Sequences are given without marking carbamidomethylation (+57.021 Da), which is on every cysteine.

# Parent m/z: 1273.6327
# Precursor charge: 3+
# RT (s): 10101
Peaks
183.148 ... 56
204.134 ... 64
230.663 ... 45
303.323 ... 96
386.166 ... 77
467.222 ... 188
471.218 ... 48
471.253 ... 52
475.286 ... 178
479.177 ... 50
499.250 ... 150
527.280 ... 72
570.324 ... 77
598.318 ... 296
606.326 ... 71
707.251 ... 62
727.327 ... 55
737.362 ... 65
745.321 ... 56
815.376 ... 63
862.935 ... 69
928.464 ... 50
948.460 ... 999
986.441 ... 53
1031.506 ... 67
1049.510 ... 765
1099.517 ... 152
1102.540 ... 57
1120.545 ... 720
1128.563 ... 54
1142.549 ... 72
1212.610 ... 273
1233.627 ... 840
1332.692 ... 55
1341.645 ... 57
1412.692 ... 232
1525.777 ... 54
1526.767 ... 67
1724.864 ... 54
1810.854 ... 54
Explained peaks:
y2	204.134
y5	475.286
y6	606.326
y7	737.362
y9	948.460
y10	1049.510
y11	1120.545
y12	1233.627
y13	1332.692
y17	1810.854
b5	386.166
b6	499.250
b7	598.318
b11	986.441
b12	1099.517
b13	1212.610
b14	1341.645
b15	1412.692
b16	1525.777
b18	1724.864
y10-H2O	1031.506
y11-H2O	1102.540
a6	471.253
a7	570.324
DFDT internal	479.177
Peptide: AAGADLVGSDELIEAIQAGNIDFDTVIATPNMMGTLGK
Reliability: weak, 50%
Other contenders: AAGADIVGSDELIEAIQAGNIDFDTVIATPNMMGTLGK - weak, 50%
Observed mass: 3817.876 Da

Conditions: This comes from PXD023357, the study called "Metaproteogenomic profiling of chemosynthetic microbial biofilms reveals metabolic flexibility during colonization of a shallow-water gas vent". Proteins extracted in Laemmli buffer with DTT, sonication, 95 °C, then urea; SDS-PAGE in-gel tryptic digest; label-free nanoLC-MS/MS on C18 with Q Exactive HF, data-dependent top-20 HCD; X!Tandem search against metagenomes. Recorded for this sample: organism: microbial mat metagenome (Epsilon- and Gammaproteobacteria); material: filamentous microbial biofilm; setting: shallow-water marine gas vent, about 3 m depth; extract: total protein, Laemmli buffer and urea, in-gel trypsin digest; method: label-free nanoLC-MS/MS, C18, Q Exactive HF, data-dependent acquisition. Proteins were subjected to digestion with trypsin.